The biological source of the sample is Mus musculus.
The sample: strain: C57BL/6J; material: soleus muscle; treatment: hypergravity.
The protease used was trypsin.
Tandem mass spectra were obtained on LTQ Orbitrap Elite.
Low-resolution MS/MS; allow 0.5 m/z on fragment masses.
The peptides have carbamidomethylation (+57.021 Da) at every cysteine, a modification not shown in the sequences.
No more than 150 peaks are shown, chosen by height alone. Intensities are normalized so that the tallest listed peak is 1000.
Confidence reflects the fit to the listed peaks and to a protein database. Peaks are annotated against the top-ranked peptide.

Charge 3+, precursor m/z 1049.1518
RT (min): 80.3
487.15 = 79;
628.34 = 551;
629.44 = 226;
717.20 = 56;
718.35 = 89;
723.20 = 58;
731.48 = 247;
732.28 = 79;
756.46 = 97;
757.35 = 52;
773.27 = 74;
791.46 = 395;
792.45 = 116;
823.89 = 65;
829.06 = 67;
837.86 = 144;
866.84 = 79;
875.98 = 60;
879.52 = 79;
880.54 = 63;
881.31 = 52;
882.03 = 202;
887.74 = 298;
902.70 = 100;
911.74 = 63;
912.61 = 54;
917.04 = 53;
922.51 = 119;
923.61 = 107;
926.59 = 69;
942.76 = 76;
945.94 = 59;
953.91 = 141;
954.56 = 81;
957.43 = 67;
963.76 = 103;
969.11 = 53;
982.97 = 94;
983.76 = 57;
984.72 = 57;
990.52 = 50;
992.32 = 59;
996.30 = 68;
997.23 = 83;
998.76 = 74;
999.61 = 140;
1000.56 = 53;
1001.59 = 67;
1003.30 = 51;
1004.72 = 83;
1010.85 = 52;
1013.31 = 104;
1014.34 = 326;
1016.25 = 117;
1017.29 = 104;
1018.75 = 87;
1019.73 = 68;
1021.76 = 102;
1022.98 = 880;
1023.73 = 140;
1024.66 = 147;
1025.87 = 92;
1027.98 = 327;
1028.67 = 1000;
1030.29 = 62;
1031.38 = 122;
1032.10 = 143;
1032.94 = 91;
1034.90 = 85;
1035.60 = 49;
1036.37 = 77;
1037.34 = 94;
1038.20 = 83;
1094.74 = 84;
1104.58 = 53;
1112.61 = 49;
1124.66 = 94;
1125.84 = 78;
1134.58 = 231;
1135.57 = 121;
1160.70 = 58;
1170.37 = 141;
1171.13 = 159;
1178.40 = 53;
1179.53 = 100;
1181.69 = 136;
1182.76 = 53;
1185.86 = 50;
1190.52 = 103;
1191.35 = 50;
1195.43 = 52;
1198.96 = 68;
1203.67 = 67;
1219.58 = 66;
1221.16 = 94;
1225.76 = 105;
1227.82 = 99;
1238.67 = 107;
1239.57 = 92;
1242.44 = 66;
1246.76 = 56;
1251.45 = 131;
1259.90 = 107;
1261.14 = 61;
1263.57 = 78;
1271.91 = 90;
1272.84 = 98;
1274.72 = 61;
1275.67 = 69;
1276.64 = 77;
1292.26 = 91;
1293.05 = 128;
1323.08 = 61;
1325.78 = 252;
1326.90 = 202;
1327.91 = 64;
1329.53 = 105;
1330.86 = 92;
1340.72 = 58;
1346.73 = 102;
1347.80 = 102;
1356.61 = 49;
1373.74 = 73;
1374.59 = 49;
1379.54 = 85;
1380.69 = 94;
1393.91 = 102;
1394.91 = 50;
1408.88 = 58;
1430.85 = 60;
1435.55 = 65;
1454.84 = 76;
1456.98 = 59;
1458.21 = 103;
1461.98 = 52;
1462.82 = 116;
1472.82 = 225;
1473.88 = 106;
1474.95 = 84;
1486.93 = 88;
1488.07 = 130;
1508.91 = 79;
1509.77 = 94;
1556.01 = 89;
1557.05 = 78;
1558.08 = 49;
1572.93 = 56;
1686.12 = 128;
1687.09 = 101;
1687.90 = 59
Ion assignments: y6 628.34, y7 791.46, y8 922.51, y10 1124.66, y11 1181.69, y12 1238.67, y13 1325.78, y14 1472.82, y25++ 1379.54, b16++ 954.56, b17++ 982.97, b22++ 1259.90, b6-NH3 756.46, b8-NH3 999.61, b10-H2O 1274.72, b11-NH3 1346.73, y6 isotope 629.44, b6-NH3 isotope 757.35, y7 isotope 792.45, b8-NH3 isotope 1000.56, y10 isotope 1125.84, y11 isotope 1182.76, y12 isotope 1239.57, y13 isotope 1326.90, b11-NH3 isotope 1347.80, y14 isotope 1473.88
Best match: CDIDIRKDLYAN[Ammonia-loss]NVM[Oxidation]SGGTTMYPGIADR
How sure: unlikely
Other candidates: CDIDIRKDLYANN[Ammonia-loss]VM[Oxidation]SGGTTMYPGIADR (unlikely)